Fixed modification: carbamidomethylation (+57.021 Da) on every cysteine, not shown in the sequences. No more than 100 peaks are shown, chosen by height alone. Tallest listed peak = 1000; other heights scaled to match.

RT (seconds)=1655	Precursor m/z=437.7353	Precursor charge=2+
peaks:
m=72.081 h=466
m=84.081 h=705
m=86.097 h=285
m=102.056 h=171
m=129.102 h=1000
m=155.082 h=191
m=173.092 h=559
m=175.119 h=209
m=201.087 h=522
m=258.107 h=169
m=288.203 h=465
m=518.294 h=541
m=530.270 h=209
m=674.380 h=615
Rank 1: AEGVTELR, 0.99
PTMs: none; Elemental formula: C36H63N11O14; Theoretical neutral mass: 873.4556 Da; Matched intensity: 66%; Cleavages seen: 5 of 7; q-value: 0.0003; Observed mass: 873.456 Da
Peak assignments: 72.081 = Imm-V; 86.097 = Imm-L/I; 102.056 = Imm-E; 173.092 = a2; 175.119 = y1; 201.087 = b2; 258.107 = b3; 288.203 = y2; 518.294 = y4; 674.380 = y6

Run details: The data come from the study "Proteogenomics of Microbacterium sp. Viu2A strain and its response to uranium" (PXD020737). Species of origin: Microbacterium sp. Sample details: strain: Viu2A. Digestion was done with trypsin. Instrument = Q Exactive HF.